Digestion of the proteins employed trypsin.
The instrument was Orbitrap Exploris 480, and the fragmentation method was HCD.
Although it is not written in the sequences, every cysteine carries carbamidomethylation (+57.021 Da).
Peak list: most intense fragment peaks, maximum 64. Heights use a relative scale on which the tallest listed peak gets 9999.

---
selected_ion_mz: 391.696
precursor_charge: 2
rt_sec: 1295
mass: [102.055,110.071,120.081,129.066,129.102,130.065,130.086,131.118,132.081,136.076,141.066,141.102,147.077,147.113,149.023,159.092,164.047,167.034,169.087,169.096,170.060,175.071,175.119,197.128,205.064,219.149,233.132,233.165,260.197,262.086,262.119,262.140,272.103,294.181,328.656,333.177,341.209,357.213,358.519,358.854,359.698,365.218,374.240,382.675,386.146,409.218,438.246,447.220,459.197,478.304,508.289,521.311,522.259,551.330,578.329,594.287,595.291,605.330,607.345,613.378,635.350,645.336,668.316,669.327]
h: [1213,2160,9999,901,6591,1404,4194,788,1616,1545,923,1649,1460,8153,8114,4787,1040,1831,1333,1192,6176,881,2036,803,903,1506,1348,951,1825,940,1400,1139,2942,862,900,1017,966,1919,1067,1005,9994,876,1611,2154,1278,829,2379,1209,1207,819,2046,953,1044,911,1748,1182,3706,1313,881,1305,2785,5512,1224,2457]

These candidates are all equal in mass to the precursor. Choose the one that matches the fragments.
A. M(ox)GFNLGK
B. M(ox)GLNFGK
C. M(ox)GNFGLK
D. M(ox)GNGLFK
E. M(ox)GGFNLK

E, namely M(ox)GGFNLK. Series b and y, matched ions: 4 for A, 4 for B, 5 for C, 5 for D and 8 for E.

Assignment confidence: 99%
Fragment assignments:
y1: 147.11
y2: 260.20
y3: 374.24
y4: 521.31
y5: 578.33
y6: 635.35
b2: 205.06
b3: 262.09
y1-H2O: 129.10
y1-NH3: 130.09
y3-NH3: 357.21
b2-CH4SO: 141.07
b5-CH4SO: 459.20
precursor-CH4SO²⁺: 359.70
internal-GGF: 262.12
immonium F: 120.08